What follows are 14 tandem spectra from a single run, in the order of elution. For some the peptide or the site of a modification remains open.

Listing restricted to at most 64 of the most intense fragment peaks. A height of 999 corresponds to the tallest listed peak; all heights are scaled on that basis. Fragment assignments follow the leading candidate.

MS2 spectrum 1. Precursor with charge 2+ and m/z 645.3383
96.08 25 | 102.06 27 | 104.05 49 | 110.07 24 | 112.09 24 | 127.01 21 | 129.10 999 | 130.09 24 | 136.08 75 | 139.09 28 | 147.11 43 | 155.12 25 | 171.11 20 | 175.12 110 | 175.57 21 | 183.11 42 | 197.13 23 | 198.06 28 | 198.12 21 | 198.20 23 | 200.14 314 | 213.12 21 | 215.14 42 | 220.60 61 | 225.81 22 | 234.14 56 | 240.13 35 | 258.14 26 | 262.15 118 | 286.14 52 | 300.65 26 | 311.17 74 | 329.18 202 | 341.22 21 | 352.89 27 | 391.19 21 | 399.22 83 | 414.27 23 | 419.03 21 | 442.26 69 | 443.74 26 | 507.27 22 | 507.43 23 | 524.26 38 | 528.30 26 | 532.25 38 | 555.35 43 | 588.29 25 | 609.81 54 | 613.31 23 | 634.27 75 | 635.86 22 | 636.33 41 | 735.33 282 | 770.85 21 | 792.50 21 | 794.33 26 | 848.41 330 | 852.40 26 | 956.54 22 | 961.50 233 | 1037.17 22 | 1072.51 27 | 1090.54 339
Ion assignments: y1 +R (175.12) | y2 +S (262.15) | y3 +E (391.19) | y5 +NE (634.27) | y6 +T (735.33) | y7 +L (848.41) | y8 +I (961.50) | y9 +E (1090.54) | y10 2+ +K (609.81) | b2 +AK (200.14) | b3 +E (329.18) | b4 +I (442.26) | b5 +L (555.35) | b2-NH3 (183.11) | b3-H2O (311.17) | a4 (414.27) | p-H2O 2+ (636.33) | internal LT-H2O (197.13) | internal LT (215.14) | internal KE-H2O (240.13) | internal KE (258.14) | immonium E (102.06) | immonium R-NH3 (112.09)
Proposed peptides:
1. AKEILTNEESR: near certain, 99%
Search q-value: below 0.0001
From protein: DnaJ homolog subfamily C member 12 (DNAJC12, Q9UKB3)
Taxon: Homo sapiens

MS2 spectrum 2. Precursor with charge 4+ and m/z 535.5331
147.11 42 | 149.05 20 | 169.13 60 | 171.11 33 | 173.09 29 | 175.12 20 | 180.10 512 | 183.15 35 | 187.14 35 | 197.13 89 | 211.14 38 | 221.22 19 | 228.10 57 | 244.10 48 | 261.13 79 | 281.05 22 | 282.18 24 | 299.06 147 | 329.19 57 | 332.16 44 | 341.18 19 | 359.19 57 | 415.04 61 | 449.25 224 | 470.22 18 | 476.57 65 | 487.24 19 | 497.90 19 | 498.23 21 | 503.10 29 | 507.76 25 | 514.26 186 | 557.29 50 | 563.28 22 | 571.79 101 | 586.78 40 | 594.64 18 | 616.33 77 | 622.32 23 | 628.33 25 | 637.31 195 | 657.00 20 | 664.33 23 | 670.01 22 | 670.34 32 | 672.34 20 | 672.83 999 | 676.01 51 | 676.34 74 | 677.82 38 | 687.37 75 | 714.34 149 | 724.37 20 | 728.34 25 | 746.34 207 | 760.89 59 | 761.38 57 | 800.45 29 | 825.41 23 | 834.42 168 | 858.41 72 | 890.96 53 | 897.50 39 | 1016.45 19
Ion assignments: y1 +K (147.11) | y3 2+ +PD (180.10) | y5 +PT (557.29) | y13 2+ (760.89) | y14 2+ +F (834.42) | y17 3+ +STI (657.00) | y18 3+ +G (676.01) | b2 +IG (171.11) | b4 +ST (359.19) | b16 2+ (890.96) | y14-H2O 2+ (825.41) | b4-H2O (341.18) | y18 3+ isotope (676.34)
Proposed peptides:
1. IGSTIFGERDYSKKPTPDK: very likely, 90%
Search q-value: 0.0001
From protein: Pyridoxal phosphate homeostasis protein (PLPBP, O94903)
Taxon: Homo sapiens

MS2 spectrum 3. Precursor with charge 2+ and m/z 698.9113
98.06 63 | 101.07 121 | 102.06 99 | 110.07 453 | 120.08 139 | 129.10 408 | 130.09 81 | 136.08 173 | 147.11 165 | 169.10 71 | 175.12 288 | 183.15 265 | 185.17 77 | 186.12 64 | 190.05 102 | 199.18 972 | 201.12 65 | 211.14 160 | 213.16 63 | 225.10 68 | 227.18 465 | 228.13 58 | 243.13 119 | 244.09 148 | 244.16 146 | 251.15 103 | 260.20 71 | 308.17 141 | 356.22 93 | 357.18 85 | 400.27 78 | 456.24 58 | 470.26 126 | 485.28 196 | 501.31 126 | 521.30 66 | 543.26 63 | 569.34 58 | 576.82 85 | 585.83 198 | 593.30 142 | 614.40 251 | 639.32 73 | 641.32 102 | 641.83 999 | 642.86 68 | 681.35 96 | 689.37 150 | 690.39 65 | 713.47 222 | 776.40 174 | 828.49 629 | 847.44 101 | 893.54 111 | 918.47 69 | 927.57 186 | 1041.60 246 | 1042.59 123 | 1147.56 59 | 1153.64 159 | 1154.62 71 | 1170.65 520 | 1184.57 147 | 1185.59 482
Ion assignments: y1 +K (147.11) | y2 +P (244.16) | y3 +R (400.27) | y4 +T (501.31) | y5 +I (614.40) | y6 +V (713.47) | y7 +D (828.49) | y8 +V (927.57) | y9 +N (1041.60) | y9 2+ (521.30) | y10 +E (1170.65) | y10 2+ (585.83) | b2 +II (227.18) | b3 +E (356.22) | b4 +N (470.26) | b5 +V (569.34) | b10 (1153.64) | y1-H2O (129.10) | y1-NH3 (130.09) | y10-H2O 2+ (576.82) | a2 (199.18) | p-NH3 2+ (690.39) | internal VI-CO (185.17) | internal VI (213.16) | internal IE (243.13) | internal EN (244.09) | internal IEN (357.18) | internal IENV (456.24) | immonium E (102.06)
Proposed peptides:
1. IIENVDVITRPK: near certain, 99%
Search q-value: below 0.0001
From protein: Actin-related protein 8 (ACTR8, Q9H981)
Taxon: Homo sapiens

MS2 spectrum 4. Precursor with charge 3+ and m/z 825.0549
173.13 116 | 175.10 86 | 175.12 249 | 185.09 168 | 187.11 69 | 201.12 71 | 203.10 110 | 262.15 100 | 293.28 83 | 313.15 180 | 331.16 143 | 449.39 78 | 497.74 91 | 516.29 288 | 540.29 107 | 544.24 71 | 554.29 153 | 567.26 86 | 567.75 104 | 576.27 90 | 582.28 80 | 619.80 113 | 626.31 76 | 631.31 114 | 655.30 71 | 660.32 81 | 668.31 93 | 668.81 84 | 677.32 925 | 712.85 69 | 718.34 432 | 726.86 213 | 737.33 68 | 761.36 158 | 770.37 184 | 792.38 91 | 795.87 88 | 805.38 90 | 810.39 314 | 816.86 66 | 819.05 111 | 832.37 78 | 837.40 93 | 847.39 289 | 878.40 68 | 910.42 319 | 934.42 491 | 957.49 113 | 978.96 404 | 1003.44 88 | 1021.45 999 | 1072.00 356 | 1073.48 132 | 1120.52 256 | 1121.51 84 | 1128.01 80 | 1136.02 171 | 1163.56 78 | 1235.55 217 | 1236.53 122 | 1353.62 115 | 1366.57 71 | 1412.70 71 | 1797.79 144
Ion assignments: y1 +R (175.12) | y4 +NNI (516.29) | y5 +D (631.31) | y6 +S (718.34) | y7 +E (847.39) | y8 +S (934.42) | y9 +S (1021.45) | y10 +V (1120.52) | y11 +D (1235.55) | y12 +M (1366.57) | y15 2+ +PSL (832.37) | y16 2+ +R (910.42) | y17 2+ +H (978.96) | y18 2+ +W (1072.00) | y19 2+ +Q (1136.02) | b2 +TT (203.10) | b3 +Q (331.16) | b6 +WHR (810.39) | b8 2+ +PS (497.74) | b9 2+ +L (554.29) | b10 2+ +M (619.80) | b11 +D (1353.62) | b11 2+ (677.32) | b12 2+ +V (726.86) | b13 2+ +S (770.37) | b15 2+ +SE (878.40) | y9-H2O (1003.44) | b2-H2O (185.09) | b3-H2O (313.15) | b6-H2O (792.38) | b11-H2O 2+ (668.31) | b11-NH3 2+ (668.81) | b13-H2O 2+ (761.36) | b14-NH3 2+ (805.38) | p-H2O 3+ (819.05) | internal SL-CO (173.13) | internal VS (187.11) | internal SL (201.12) | internal PSLMD (544.24)
Proposed peptides:
1. TTQWHRPSLMDVSSESDNNIR: near certain, 99%
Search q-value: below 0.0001
From protein: E3 ubiquitin-protein ligase NEDD4-like (NEDD4L, Q96PU5)
Taxon: Homo sapiens

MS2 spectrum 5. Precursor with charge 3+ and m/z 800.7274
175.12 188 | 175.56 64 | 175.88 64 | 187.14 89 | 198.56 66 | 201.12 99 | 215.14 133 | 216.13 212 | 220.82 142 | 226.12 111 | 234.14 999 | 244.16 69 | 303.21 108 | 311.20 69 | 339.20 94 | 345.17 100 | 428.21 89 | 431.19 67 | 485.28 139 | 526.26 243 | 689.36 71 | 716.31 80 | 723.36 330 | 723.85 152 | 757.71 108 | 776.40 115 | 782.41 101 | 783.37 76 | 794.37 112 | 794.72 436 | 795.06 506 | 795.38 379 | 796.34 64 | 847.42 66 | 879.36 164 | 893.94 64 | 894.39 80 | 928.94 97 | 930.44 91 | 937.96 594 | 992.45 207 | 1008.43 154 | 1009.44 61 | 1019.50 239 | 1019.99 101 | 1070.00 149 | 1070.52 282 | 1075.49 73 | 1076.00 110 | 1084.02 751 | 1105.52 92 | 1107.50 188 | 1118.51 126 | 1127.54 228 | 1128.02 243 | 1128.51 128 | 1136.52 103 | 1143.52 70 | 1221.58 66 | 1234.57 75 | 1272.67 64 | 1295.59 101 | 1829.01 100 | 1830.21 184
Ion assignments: y2 +SK (234.14) | y4 +YE (526.26) | y18 3+ (757.71) | b6 (716.31) | b8 +YL (992.45) | b10 +LE (1234.57) | b15 2+ (937.96) | b16 2+ +Y (1019.50) | b17 2+ +E (1084.02) | b18 2+ +S (1127.54) | y2-H2O (216.13) | y3-H2O (345.17) | b7-H2O 2+ (431.19) | b15-H2O 2+ (928.94) | b17-NH3 2+ (1075.49) | p-H2O 3+ (794.72) | p-NH3 3+ (795.06)
Proposed peptides:
1. EREEATYLLEQQRLDYESK: very likely, 90%
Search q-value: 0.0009
From protein: Kinesin-like protein KIF1A (KIF1A, Q12756)
Taxon: Homo sapiens

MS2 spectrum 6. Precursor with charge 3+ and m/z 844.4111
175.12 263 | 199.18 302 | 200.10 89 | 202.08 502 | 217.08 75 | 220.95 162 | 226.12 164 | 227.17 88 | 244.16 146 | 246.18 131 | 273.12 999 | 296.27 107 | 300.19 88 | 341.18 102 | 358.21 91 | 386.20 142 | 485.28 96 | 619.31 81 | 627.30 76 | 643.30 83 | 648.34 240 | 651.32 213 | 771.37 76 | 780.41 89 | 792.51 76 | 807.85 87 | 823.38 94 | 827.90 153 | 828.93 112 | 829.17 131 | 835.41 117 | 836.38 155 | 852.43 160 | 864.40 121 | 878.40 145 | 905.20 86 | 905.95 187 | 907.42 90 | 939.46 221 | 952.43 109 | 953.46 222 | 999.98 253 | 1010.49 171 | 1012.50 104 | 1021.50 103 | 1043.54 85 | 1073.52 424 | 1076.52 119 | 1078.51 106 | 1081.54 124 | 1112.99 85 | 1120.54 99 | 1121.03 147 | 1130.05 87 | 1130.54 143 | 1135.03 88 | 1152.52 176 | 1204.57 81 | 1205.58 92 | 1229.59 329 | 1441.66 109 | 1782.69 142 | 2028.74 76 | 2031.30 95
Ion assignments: y2 +PK (244.16) | y8 (953.46) | y11 +GGH (1204.57) | y14 2+ +AEH (771.37) | y15 2+ +L (827.90) | y17 2+ +GV (905.95) | y19 2+ +GM (999.98) | y20 2+ +F (1073.52) | y21 2+ +I (1130.05) | b2 +SN (202.08) | b3 +A (273.12) | b4 +I (386.20) | b15 (1441.66) | y10-NH3 (1130.54) | b11-H2O (1043.54) | a4 (358.21) | y11 isotope (1205.58)
Proposed peptides:
1. SNAIFGMGVLAEHGGHPAQEHFPK: very likely, 90%
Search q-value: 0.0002
From protein: Importin-4 (IPO4, Q8TEX9)
Taxon: Homo sapiens

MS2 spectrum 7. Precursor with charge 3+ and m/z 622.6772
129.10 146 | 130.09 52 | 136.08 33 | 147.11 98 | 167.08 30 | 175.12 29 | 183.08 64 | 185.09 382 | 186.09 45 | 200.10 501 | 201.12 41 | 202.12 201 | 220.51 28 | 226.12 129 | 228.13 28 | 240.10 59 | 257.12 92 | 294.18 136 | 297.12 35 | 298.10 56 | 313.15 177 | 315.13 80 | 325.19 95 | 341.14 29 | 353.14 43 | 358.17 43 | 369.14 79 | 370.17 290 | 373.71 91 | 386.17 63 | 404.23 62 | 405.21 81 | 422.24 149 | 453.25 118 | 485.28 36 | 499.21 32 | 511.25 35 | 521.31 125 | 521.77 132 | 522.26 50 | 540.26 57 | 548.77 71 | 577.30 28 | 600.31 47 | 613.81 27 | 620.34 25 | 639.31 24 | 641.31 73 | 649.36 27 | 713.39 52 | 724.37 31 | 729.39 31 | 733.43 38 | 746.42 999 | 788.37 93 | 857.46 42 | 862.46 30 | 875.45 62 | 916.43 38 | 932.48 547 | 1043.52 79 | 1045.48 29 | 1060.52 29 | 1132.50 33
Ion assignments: y1 +K (147.11) | y5 (620.34) | y6 +L (733.43) | y7 +E (862.46) | b4 (485.28) | b6 +LD (713.39) | y1-H2O (129.10) | y1-NH3 (130.09) | immonium Y (136.08)
Proposed peptides:
1. RQTVLDKYELLTQMK: very likely, 90%
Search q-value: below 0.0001
From protein: Vacuolar protein sorting-associated protein 37A (VPS37A, Q8NEZ2)
Taxon: Homo sapiens

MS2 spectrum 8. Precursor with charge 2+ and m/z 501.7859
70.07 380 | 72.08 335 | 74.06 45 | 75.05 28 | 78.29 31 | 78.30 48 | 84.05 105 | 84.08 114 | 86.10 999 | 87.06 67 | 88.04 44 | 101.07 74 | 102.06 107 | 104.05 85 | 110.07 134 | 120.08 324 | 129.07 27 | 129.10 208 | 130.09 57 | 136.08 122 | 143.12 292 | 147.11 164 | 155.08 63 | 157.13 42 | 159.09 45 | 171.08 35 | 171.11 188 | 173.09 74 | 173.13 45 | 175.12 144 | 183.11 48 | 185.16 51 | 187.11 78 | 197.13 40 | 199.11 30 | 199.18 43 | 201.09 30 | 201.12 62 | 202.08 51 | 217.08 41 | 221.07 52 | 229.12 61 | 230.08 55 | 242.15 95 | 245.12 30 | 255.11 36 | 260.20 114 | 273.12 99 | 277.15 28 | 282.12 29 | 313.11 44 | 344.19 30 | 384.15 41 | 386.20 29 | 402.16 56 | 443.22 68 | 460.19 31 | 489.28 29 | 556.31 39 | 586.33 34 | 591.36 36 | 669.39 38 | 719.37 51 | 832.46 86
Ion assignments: y1 +K (147.11) | y2 +L (260.20) | y7 (719.37) | y8 +I (832.46) | b2 +AV (171.11) | y1-H2O (129.10) | y1-NH3 (130.09) | a2 (143.12) | internal AGI (242.15) | immonium V (72.08) | immonium K-NH3 (84.08) | immonium L/I (86.10) | immonium D (88.04)
Proposed peptides:
1. AVIDCAGILK: very likely, 90%
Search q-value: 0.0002
From protein: Nuclear factor of activated T-cells, cytoplasmic 1 (NFATC1, O95644)
Taxon: Homo sapiens

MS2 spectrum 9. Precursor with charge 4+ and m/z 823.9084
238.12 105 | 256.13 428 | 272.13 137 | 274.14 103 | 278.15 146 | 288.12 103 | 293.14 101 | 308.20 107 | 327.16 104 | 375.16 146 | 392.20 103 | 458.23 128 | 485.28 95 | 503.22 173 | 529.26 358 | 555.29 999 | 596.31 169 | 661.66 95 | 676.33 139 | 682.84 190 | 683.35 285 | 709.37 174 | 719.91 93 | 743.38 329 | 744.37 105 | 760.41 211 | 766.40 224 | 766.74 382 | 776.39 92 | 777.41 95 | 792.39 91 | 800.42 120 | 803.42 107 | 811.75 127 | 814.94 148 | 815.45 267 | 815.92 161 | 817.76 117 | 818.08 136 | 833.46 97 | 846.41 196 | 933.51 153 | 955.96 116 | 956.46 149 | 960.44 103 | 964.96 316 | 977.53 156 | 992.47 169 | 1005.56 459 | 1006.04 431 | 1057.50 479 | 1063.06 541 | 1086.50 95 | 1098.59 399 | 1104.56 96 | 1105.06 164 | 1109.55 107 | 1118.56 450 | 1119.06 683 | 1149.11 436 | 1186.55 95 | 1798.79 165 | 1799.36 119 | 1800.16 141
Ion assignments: y4 (458.23) | y5 +P (555.29) | y5 2+ (278.15) | y6 +Q (683.35) | y7 +Y (846.41) | y8 +N (960.44) | y9 +P (1057.50) | y9 2+ (529.26) | y12 2+ +PPI (682.84) | b2 +RD (272.13) | b5 +PNL (596.31) | b6 +F (743.38) | b16 2+ (964.96) | b19 2+ +PPI (1118.56) | b16-H2O 2+ (955.96) | b16-NH3 2+ (956.46) | b19-H2O 2+ (1109.55) | internal PPI (308.20) | internal PNY (375.16) | internal PNYQ (503.22) | b19 2+ isotope (1119.06)
Proposed peptides:
1. RDPNLFPFEKEGPHYTPPIPNYQPPEGR: very likely, 90%
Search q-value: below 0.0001
From protein: Large ribosomal subunit protein mL40 (MRPL40, Q9NQ50)
Taxon: Homo sapiens

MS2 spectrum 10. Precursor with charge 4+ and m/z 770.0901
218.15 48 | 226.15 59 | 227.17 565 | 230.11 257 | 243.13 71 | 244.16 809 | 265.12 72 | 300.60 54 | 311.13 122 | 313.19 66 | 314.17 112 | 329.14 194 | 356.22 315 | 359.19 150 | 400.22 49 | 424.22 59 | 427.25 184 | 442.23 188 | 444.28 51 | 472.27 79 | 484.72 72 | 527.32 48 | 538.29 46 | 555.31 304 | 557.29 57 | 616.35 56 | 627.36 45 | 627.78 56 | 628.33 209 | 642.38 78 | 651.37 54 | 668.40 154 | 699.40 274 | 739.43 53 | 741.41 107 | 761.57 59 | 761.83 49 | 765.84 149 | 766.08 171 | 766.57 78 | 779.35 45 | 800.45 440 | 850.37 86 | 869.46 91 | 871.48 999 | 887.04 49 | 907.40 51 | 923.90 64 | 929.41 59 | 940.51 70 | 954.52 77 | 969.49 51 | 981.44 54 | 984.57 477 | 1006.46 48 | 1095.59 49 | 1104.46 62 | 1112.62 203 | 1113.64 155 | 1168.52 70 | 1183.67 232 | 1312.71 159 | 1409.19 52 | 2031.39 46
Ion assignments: y2 +AK (218.15) | y14 2+ (850.37) | y15 2+ +F (923.90) | b8-H2O 2+ (484.72) | b19-NH3 2+ (1168.52) | a2 (265.12) | p-NH3 4+ (765.84) | p-NH3 4+ isotope (766.08)
Proposed peptides:
1. EYKEAIHDMNFSNEDMIREFDNMAK: toss-up, 60%
Looks chimeric with: LLEAQIATGGIIDPK (2+, m/z 769.94): b2 (227.17) | y2 (244.16) | b3 (356.22) | y3 (359.19) | b4 (427.25) | b5 (555.31) | b6 (668.40) | y7 (699.40) | b7 (739.43) | y8 (800.45) | y9 (871.48) | b10 (954.52) | y10 (984.57) | y12 (1183.67) | y13 (1312.71)

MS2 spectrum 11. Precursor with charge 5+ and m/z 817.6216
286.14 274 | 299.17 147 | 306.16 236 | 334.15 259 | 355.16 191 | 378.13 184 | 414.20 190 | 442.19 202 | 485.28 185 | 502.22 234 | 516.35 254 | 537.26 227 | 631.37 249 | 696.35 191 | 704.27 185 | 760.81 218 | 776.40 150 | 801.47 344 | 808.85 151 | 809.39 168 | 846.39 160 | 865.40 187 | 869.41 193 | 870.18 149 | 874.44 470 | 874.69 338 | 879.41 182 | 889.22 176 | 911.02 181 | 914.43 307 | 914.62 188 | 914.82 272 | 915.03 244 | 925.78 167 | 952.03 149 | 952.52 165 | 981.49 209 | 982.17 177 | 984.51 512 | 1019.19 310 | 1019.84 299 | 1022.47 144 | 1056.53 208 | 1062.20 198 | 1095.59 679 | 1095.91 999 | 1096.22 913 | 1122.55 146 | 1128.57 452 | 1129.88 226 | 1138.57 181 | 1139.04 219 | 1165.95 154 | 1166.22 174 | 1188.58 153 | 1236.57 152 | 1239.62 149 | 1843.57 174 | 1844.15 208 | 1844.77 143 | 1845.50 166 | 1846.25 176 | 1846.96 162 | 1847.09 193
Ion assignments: y5 (516.35) | y6 +D (631.37) | y8 +GL (801.47) | y17 2+ (952.03) | y26 3+ (981.49) | y27 3+ +L (1019.19) | y30 3+ +VTQ (1128.57) | b5-H2O (442.19) | b12-NH3 (1239.62)
Proposed peptides:
1. STVDGLQVTQLNVDHTTENEDELFRLSQLGLDAGKIK: toss-up, 60%

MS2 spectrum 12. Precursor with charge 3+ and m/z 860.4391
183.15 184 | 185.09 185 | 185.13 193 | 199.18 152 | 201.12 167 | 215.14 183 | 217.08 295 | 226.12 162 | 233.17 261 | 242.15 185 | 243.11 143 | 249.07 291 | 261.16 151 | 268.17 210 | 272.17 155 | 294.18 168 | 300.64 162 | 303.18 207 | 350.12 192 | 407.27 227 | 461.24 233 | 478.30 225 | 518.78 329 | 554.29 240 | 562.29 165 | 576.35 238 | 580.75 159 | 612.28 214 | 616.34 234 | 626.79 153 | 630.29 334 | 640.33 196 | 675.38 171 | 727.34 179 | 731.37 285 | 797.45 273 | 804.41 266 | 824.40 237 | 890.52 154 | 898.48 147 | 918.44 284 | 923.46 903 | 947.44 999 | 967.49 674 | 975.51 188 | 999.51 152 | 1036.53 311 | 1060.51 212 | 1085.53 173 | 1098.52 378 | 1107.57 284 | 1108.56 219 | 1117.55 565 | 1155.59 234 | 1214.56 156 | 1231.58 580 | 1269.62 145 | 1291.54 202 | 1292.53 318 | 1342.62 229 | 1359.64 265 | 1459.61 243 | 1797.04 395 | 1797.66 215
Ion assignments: y2 +QR (303.18) | y5 +EAL (616.34) | y6 +D (731.37) | y8 +SE (947.44) | y9 +L (1060.51) | y10 +G (1117.55) | y11 +N (1231.58) | y12 +Q (1359.64) | y18 2+ (975.51) | b2 +SP (185.09) | b6 (630.29) | b7 +P (727.34) | b8 +P (824.40) | b9 +V (923.46) | b10 +I (1036.53) | b11 +A (1107.57) | y11-NH3 (1214.56) | y12-NH3 (1342.62) | b6-H2O (612.28) | internal PPV (294.18) | internal PPVI (407.27) | internal PPVIA (478.30)
Proposed peptides:
1. SPSWTAPPVIALQNGLSEDEALQR: near certain, 98%
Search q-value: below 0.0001
From protein: AN1-type zinc finger protein 2B (ZFAND2B, Q8WV99)
Taxon: Homo sapiens

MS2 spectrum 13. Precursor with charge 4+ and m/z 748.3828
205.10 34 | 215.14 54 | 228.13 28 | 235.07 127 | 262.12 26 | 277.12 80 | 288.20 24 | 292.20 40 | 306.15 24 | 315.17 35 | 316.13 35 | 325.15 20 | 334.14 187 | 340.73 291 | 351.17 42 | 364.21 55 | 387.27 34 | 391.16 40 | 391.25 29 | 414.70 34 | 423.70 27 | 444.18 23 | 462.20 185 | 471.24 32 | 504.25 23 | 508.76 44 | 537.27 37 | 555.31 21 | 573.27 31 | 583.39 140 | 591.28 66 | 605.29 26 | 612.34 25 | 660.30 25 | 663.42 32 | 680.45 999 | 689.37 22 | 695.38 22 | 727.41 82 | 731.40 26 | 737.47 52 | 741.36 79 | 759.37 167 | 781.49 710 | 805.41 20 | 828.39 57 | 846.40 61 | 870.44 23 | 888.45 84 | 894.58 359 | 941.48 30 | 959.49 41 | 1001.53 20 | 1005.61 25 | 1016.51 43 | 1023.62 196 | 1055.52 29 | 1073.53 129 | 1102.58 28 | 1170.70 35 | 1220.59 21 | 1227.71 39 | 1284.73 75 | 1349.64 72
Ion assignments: y3 +LVR (387.27) | y6 +PEN (727.41) | y6 2+ (364.21) | y12 2+ (689.37) | b3 +LGG (228.13) | b8-NH3 (695.38)
Proposed peptides:
1. LGGTALAQCFSQLGEHPPDLDLPENLVR: toss-up, 60%
Looks chimeric with: M[Oxidation]SVQPTVSLGGFEITPPVVLR (3+, m/z 748.41): b2 (235.07) | y2 (288.20) | b3 (334.14) | b4 (462.20) | y5 (583.39) | b6 (660.30) | y6 (680.45) | b7 (759.37) | y7 (781.49) | b8 (846.40) | y8 (894.58) | b9 (959.49) | b10 (1016.51) | y9 (1023.62) | b11 (1073.53) | b12 (1220.59) | y11 (1227.71) | y12 (1284.73) | b13 (1349.64)

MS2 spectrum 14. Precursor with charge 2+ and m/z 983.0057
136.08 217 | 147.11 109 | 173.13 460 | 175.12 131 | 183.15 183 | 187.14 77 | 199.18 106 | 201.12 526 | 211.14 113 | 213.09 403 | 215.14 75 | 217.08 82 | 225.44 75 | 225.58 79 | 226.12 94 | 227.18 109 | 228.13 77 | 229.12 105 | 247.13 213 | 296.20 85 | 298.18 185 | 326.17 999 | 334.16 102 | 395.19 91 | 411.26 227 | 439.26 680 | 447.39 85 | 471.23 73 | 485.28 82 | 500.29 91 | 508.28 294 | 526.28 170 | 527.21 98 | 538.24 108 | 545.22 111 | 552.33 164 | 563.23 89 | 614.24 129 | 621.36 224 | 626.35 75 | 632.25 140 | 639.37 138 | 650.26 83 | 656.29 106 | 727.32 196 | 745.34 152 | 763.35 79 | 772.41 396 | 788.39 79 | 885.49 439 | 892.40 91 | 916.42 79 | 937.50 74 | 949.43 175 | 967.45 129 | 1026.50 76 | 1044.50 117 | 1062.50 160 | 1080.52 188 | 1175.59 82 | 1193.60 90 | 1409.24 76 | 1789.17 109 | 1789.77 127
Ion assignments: y2 +LD (247.13) | y3 +S (334.16) | y7 (772.41) | y8 +I (885.49) | b6 (563.23) | b7 +S (650.26) | b8 +I (763.35) | b10 +FG (967.45) | b11 +I (1080.52) | b12 +I (1193.60) | y2-H2O (229.12) | b6-H2O (545.22) | b7-H2O (632.25) | b8-H2O (745.34) | b9-H2O (892.40) | b10-H2O (949.43) | b11-H2O (1062.50) | b12-H2O (1175.59) | internal IPD (326.17) | internal IIPD (439.26) | internal PDIIS (526.28) | internal PDIISL (639.37)
Proposed peptides:
1. SSTDTASIFGIIPDIISLD: very likely, 90%
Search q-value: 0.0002
From protein: E3 SUMO-protein ligase PIAS1 (PIAS1, O75925)
Taxon: Homo sapiens

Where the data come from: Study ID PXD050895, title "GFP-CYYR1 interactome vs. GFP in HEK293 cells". The sample was obtained from Homo sapiens. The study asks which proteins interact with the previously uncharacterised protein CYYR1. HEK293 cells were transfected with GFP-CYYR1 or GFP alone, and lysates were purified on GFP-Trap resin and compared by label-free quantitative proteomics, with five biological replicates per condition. The sample: strain: HEK293; material: cell lysate; extract: GFP-Trap affinity pull-down. Digestion of the proteins employed trypsin. These are HCD spectra acquired on Q Exactive HF-X.